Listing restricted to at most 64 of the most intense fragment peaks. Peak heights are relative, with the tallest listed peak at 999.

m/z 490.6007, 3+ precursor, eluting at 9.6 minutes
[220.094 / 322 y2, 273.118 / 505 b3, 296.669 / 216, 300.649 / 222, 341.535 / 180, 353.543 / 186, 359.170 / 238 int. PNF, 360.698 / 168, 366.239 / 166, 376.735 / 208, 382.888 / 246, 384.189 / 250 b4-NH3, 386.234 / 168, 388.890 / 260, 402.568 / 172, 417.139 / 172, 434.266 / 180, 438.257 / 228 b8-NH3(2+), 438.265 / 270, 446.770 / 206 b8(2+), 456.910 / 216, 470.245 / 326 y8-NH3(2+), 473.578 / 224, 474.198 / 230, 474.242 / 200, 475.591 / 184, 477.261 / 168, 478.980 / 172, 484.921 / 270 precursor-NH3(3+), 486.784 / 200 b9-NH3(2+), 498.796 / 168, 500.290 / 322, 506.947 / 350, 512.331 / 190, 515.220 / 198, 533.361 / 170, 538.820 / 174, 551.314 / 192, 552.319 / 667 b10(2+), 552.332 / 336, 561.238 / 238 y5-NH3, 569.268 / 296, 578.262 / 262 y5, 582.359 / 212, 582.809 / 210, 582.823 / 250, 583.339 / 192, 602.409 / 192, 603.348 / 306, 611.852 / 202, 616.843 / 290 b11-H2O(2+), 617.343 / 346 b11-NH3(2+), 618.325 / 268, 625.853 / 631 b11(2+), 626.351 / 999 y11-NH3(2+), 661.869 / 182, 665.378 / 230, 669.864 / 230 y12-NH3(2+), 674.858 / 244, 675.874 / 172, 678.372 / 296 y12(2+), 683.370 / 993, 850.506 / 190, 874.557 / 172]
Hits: {"NSAKIIKHPNFNS": "fairly confident, 90%"}
PTMs: none
Elemental formula: C65H104N20O19
Matched intensity: 38%
Neutral mass: 1468.780 Da
Stretches of unproven order: S2-A3, K4-H8, P9-N10, N12-S13

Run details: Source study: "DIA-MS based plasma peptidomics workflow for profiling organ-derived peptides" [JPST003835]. In terms of species, the sample is from Mus musculus. Conditions of this sample: material: pancreas; extract: endogenous peptide extract. Undigested sample; no protease applied. MS/MS acquired on timsTOF HT.